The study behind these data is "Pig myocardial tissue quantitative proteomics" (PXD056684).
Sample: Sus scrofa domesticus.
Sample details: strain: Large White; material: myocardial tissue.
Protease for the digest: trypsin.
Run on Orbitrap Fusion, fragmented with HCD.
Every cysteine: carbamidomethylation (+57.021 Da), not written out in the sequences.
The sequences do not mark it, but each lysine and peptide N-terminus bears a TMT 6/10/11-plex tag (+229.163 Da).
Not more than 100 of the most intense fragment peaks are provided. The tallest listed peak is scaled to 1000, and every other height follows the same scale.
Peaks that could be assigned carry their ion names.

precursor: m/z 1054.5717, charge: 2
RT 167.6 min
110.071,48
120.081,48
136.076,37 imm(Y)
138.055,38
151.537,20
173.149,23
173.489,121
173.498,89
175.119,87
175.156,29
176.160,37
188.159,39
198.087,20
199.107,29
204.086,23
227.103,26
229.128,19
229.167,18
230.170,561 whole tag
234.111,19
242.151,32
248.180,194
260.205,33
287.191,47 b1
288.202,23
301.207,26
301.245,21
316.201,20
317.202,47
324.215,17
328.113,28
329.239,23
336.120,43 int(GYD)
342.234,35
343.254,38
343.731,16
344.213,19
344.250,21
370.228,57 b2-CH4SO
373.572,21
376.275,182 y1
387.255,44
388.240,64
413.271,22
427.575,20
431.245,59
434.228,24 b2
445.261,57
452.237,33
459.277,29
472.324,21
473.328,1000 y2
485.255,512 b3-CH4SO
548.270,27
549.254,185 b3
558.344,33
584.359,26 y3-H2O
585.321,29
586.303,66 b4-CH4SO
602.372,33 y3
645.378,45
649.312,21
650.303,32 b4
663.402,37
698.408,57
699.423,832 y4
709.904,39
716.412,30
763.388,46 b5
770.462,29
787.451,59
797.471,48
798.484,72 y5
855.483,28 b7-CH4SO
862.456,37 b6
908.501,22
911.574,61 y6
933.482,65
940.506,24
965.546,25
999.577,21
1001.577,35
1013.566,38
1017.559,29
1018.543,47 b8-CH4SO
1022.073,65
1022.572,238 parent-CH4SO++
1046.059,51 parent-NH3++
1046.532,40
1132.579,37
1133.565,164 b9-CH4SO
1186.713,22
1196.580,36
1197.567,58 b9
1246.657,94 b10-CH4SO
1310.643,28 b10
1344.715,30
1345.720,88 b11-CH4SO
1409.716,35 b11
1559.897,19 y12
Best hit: GM(+15.99)N(+0.98)TLVGYDLVPEPK (99%)
Modifications: oxidation on M2 and deamidation on N3
Molecular formula: C89[13C]8H156N18[15N]2O29S
Protein: Cytochrome c oxidase subunit 5A, mitochondrial (COX5A, A0A4X1TPC0)
Position in protein: 75-89
Organism: Sus scrofa
Observed mass: 2107.129 Da